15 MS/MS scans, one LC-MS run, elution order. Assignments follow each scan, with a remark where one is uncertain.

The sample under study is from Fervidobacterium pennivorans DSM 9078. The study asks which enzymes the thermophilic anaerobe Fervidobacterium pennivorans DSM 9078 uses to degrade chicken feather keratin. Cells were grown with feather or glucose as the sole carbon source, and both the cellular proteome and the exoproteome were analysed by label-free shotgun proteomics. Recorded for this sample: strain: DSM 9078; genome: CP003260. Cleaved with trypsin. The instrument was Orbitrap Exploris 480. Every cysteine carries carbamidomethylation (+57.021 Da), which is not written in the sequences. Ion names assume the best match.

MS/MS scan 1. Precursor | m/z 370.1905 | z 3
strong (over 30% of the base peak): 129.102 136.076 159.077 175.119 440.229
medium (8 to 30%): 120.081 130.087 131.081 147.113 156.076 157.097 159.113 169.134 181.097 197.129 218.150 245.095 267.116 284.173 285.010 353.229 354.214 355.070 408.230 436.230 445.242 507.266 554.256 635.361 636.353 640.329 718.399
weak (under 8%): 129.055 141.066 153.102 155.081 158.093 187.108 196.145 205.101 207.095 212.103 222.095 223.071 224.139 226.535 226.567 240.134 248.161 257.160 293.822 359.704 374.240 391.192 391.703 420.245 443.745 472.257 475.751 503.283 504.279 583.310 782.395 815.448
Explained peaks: 175.119 y(1), 436.230 y(3), 507.266 y(4), 635.361 y(5), 782.395 y(6), 391.703 y(6)(2+), 440.229 y(7)(2+), 293.822 y(7)(3+), 475.751 y(8)(2+), 159.077 b(2), 158.093 y(1)-17, 718.399 y(6)-64, 359.704 y(6)-64(2+), 815.448 y(7)-64, 408.230 y(7)-64(2+), 443.745 y(8)-64(2+), 141.066 b(2)-18, 212.103 b(3)-18, 131.081 a(2), 120.081 imm. F
Rank 1: TGAPM[+15.9949]KAFNR
Confidence in the match: very high

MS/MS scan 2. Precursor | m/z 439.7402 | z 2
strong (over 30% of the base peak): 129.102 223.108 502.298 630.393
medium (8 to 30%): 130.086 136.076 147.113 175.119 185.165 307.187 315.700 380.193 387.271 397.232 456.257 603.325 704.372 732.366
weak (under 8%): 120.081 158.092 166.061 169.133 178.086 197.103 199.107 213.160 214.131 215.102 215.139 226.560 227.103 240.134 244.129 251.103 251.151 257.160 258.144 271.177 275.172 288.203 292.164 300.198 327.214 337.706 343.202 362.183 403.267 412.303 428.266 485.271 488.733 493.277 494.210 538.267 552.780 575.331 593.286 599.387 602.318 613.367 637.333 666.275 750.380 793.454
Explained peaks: 147.113 y(1), 214.131 b(2), 327.214 b(3), 456.257 b(4), 603.325 b(5), 732.366 b(6), 129.102 y(1)-18, 130.086 y(1)-17, 258.144 y(2)-18, 197.103 b(2)-17, 575.331 a(5), 704.372 a(6), 120.081 imm. F
Rank 1: GRIEFEK
Confidence in the match: high
Likely also present: IHELPEPVKQK, 3+, precursor 439.92. Ions: 251.151 b(2), 275.172 y(2), 380.193 b(3), 403.267 y(3), 493.277 b(4), 599.387 y(5)

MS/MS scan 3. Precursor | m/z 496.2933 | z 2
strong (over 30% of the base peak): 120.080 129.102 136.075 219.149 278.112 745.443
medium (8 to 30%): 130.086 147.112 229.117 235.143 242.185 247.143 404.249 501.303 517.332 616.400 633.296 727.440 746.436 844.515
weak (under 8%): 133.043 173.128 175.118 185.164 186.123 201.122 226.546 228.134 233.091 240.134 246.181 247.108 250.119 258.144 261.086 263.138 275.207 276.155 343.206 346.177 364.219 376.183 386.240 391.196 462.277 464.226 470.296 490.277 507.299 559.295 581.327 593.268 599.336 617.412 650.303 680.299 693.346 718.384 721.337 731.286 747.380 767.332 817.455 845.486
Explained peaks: 147.112 y(1), 276.155 y(2), 404.249 y(3), 517.332 y(4), 616.400 y(5), 745.443 y(6), 844.515 y(7), 247.143 b(2), 376.183 b(3), 129.102 y(1)-18, 130.086 y(1)-17, 258.144 y(2)-18, 386.240 y(3)-18, 727.440 y(6)-18, 364.219 y(6)-18(2+), 219.149 a(2), 201.122 VE-28 internal, 229.117 VE internal, 242.185 IK internal, 470.296 EVIK internal, 120.080 imm. F
Rank 1: FVEVIKEK
Confidence in the match: very high

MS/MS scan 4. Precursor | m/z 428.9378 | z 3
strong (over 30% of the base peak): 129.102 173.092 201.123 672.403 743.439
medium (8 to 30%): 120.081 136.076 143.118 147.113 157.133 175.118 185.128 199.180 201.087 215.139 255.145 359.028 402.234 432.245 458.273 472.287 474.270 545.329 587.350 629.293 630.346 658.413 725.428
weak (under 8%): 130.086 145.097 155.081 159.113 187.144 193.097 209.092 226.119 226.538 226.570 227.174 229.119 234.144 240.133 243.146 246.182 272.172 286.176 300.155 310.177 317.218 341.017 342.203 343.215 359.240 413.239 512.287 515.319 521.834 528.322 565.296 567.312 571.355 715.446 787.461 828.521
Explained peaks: 175.118 y(1), 359.240 y(3), 474.270 y(4), 587.350 y(5), 715.446 y(6), 828.521 y(7), 521.834 y(9)(2+), 243.146 b(2), 226.119 b(2)-17
Rank 1: NKTILKLDLAR
Confidence in the match: high
Likely also present: AEIIDAVK, 2+, precursor 429.75. Ions: 147.113 y(1), 201.087 b(2), 246.182 y(2), 317.218 y(3), 432.245 y(4), 545.329 y(5), 658.413 y(6), 787.461 y(7)

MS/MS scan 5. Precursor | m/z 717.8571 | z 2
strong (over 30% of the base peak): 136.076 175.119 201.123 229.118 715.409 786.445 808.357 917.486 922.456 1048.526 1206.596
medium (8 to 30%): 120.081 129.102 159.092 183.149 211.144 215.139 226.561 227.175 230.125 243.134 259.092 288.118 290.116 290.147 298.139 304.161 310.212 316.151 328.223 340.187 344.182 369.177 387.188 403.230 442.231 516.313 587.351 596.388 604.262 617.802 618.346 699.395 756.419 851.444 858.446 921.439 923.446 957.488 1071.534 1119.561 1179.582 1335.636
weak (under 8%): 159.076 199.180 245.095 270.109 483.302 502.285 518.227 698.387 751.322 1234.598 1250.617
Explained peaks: 175.119 y(1), 290.147 y(2), 403.230 y(3), 516.313 y(4), 587.351 y(5), 715.409 y(6), 786.445 y(7), 917.486 y(8), 1048.526 y(9), 1119.561 y(10), 1206.596 y(11), 1335.636 y(12), 229.118 b(2), 316.151 b(3), 387.188 b(4), 518.227 b(5), 698.387 y(6)-17, 298.139 b(3)-18, 369.177 b(4)-18, 201.123 a(2), 159.076 SA internal, 199.180 II-28 internal, 227.175 II internal, 270.109 ESA-18 internal, 288.118 ESA internal, 290.116 SAM internal
Rank 1: VESAMMAQAIIDR
Confidence in the match: very high

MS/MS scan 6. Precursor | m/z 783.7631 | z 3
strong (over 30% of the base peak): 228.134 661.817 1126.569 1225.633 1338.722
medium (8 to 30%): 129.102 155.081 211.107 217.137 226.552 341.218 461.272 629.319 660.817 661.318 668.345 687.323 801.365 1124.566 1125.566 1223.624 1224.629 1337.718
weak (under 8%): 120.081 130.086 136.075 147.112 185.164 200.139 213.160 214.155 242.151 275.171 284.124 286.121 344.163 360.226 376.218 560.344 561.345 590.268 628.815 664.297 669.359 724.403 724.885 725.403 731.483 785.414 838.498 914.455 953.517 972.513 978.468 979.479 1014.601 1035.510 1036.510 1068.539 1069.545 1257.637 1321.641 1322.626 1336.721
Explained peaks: 590.268 y(5), 687.323 y(6), 344.163 y(6)(2+), 801.365 y(7), 914.455 y(8), 668.345 y(12)(2+), 129.102 b(2)(2+), 731.483 b(6), 1014.601 b(9), 1124.566 y(10)-17, 120.081 imm. F
Rank 1: KKLFTIPGEPPNLLNPPTGCR
Confidence in the match: high

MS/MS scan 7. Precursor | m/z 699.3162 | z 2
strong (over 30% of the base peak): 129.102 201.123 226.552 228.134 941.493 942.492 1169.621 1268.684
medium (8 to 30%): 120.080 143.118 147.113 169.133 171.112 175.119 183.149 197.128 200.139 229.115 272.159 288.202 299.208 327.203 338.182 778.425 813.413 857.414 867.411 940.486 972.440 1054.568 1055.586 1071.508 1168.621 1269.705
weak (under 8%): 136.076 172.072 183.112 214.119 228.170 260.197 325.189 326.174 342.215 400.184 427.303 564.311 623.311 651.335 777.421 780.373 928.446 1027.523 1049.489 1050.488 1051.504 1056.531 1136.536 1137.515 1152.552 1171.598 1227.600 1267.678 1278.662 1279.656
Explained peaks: 147.113 y(1), 260.197 y(2), 651.335 y(5), 780.373 y(6), 867.411 y(7), 229.115 b(2), 400.184 b(4), 129.102 y(1)-18, 201.123 a(2), 120.080 imm. F
Rank 1: DLNGMSEDEFLK
Confidence in the match: high

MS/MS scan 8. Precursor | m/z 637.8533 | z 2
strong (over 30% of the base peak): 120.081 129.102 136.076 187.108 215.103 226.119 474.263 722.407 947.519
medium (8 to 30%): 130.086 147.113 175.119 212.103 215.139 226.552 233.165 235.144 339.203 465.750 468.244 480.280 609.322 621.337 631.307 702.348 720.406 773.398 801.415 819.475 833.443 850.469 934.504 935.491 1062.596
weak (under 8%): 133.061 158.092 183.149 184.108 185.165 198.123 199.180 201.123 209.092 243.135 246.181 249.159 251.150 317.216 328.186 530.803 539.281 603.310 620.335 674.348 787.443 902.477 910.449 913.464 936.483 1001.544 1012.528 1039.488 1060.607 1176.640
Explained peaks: 147.113 y(1), 246.181 y(2), 317.216 y(3), 480.280 y(4), 609.322 y(5), 722.407 y(6), 850.469 y(7), 947.519 y(8), 474.263 y(8)(2+), 1060.607 y(9), 530.803 y(9)(2+), 215.103 b(2), 328.186 b(3), 129.102 y(1)-18, 130.086 y(1)-17, 833.443 y(7)-17, 465.750 y(8)-17(2+), 187.108 a(2), 198.123 PQ-28 internal, 215.139 IE-28 internal, 226.119 PQ internal, 243.135 IE internal, 339.203 LPQ internal, 468.244 PQIE internal, 631.307 PQIEY internal, 702.348 PQIEYA internal, 136.076 imm. Y
Rank 1: DVLPQIEYAVK
Confidence in the match: very high

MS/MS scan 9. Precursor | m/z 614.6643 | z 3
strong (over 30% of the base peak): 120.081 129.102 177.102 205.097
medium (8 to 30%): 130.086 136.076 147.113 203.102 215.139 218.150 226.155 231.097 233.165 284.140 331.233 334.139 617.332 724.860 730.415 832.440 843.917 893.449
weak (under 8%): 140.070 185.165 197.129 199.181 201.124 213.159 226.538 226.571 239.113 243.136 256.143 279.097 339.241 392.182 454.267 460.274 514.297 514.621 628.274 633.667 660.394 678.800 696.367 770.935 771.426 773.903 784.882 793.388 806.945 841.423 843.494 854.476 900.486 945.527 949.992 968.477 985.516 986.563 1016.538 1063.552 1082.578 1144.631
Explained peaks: 147.113 y(1), 1016.538 y(8), 1144.631 y(9), 770.935 y(12)(2+), 231.097 b(2), 129.102 y(1)-18, 130.086 y(1)-17, 203.102 a(2), 136.076 imm. Y
Rank 1: TEAPWIKDIEHLYVK
Confidence in the match: high

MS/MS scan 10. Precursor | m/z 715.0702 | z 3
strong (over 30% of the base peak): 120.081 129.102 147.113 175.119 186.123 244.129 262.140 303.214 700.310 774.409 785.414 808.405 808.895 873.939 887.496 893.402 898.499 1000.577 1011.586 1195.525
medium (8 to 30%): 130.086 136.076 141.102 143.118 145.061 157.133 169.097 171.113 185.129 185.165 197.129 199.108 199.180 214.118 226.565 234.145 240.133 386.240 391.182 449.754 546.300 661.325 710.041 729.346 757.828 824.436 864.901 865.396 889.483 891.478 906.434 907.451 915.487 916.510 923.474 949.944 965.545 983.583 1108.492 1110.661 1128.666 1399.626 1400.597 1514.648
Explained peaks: 147.113 y(1), 234.145 y(2), 891.478 y(8), 965.545 y(17)(2+), 214.118 b(2), 129.102 y(1)-18, 130.086 y(1)-17, 186.123 a(2)
Rank 1: NVVENLIKDKVSTIENLSK
Confidence in the match: low
Likely also present: SGVLGLTDGFSSDMRDIEDK, 3+, precursor 714.67. Ions: 145.061 b(2), 244.129 b(3), 262.140 y(2), 391.182 y(3), 906.434 y(7), 1108.492 y(9), 1195.525 y(10), 1514.648 y(13)

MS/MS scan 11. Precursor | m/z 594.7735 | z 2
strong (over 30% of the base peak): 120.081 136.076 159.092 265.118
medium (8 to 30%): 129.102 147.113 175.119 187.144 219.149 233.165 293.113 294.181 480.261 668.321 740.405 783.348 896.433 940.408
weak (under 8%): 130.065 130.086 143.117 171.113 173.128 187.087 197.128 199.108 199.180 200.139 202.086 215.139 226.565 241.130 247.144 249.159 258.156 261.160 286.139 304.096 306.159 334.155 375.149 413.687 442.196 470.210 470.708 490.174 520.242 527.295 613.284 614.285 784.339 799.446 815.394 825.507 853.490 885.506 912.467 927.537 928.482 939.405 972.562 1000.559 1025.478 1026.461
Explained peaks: 147.113 y(1), 294.181 y(2), 480.261 y(3), 668.321 y(5), 783.348 y(6), 896.433 y(7), 1025.478 y(8), 293.113 b(2), 129.102 y(1)-18, 130.086 y(1)-17, 265.118 a(2), 286.139 LDG internal, 304.096 DGM internal, 306.159 WF-28 internal, 334.155 WF internal, 375.149 GMW internal, 490.174 DGMW internal, 120.081 imm. F, 136.076 imm. Y, 159.092 imm. W
Rank 1: YELDGMWFK
Confidence in the match: very high

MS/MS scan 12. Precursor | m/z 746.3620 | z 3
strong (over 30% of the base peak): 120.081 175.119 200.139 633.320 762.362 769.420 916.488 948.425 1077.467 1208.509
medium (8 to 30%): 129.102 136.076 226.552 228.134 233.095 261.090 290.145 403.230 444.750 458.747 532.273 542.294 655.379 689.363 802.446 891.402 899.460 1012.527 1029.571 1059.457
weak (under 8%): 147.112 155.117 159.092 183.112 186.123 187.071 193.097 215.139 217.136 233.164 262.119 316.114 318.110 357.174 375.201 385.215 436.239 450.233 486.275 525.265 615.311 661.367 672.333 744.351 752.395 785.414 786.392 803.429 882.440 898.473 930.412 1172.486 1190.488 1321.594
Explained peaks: 175.119 y(1), 290.145 y(2), 403.230 y(3), 532.273 y(4), 633.320 y(5), 762.362 y(6), 891.402 y(7), 948.425 y(8), 1077.467 y(9), 1208.509 y(10), 1321.594 y(11), 228.134 b(2), 542.294 b(5), 655.379 b(6), 769.420 b(7), 385.215 b(7)(2+), 916.488 b(8), 458.747 b(8)(2+), 1029.571 b(9), 615.311 y(5)-18, 744.351 y(6)-18, 930.412 y(8)-18, 1059.457 y(9)-18, 1190.488 y(10)-18, 525.265 b(5)-17, 752.395 b(7)-17, 898.473 b(8)-18, 899.460 b(8)-17, 450.233 b(8)-17(2+), 200.139 a(2), 186.123 GK internal, 187.071 EG internal, 233.095 ME-28 internal, 261.090 ME internal, 262.119 NF internal, 316.114 EGE internal, 318.110 MEG internal, 357.174 EIN internal, 375.201 INF internal, 120.081 imm. F
Rank 1: NLGKEINFIMEGEETELDR
Confidence in the match: very high

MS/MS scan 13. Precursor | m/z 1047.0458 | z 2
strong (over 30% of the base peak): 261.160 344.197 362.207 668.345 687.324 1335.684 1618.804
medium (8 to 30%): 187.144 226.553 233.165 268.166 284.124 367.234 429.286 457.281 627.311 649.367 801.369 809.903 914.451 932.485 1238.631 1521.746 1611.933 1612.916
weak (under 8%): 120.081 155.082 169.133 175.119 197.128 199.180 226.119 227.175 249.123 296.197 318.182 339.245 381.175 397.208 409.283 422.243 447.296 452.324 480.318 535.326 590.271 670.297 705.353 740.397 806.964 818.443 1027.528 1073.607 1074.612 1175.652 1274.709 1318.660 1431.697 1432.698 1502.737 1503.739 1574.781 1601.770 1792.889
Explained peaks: 175.119 y(1), 590.271 y(5), 687.324 y(6), 801.369 y(7), 914.451 y(8), 1027.528 y(9), 1238.631 y(11), 1335.684 y(12), 668.345 y(12)(2+), 1521.746 y(14), 1618.804 y(15), 809.903 y(15)(2+), 261.160 b(2), 362.207 b(3), 670.297 y(6)-17, 1318.660 y(12)-17, 1503.739 y(14)-18, 1601.770 y(15)-17, 344.197 b(3)-18, 457.281 b(4)-18, 740.397 b(7)-18, 1274.709 b(12)-18, 233.165 a(2), 155.082 PG internal, 199.180 LL-28 internal, 227.175 LL internal, 249.123 FT internal, 268.166 IPG internal, 284.124 PGE internal, 381.175 PGEP internal, 397.208 IPGE internal, 422.243 PPNL internal, 535.326 PPNLL internal, 649.367 PPNLLN internal, 120.081 imm. F
Rank 1: LFTIPGEPPNLLNPPTGCR
Confidence in the match: very high

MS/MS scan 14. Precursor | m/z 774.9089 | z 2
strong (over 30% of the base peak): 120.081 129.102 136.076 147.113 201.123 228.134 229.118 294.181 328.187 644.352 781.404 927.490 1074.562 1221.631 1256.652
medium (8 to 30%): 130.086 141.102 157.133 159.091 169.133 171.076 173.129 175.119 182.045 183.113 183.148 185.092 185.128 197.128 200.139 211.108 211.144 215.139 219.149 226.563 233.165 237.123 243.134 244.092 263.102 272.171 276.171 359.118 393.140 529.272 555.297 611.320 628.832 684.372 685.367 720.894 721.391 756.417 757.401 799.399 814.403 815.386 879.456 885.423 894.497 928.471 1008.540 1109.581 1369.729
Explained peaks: 147.113 y(1), 294.181 y(2), 684.372 y(5), 799.399 y(6), 927.490 y(7), 1074.562 y(8), 1221.631 y(9), 611.320 y(9)(2+), 229.118 b(2), 328.187 b(3), 129.102 y(1)-18, 130.086 y(1)-17, 276.171 y(2)-18, 529.272 y(8)-17(2+), 211.108 b(2)-18, 201.123 a(2), 393.140 DNY internal, 120.081 imm. F, 136.076 imm. Y
Rank 1: DLVFFKDNYLFK
Confidence in the match: very high

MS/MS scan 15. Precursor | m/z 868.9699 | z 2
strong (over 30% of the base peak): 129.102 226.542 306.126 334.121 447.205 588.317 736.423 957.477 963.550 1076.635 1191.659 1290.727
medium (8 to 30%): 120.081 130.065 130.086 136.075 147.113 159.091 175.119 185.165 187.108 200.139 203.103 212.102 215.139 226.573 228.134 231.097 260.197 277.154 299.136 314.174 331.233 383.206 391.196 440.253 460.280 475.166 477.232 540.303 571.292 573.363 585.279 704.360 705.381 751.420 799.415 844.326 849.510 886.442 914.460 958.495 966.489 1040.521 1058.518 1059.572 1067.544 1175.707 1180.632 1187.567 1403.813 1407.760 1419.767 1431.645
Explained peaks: 147.113 y(1), 260.197 y(2), 1191.659 y(10), 1290.727 y(11), 1403.813 y(12), 334.121 b(2), 447.205 b(3), 129.102 y(1)-18, 130.086 y(1)-17, 383.206 b(3)-64, 306.126 a(2), 540.303 PLTEV internal, 136.075 imm. Y, 159.091 imm. W
Rank 1: M[+15.9949]WIVPLTEVQTYIK
Confidence in the match: high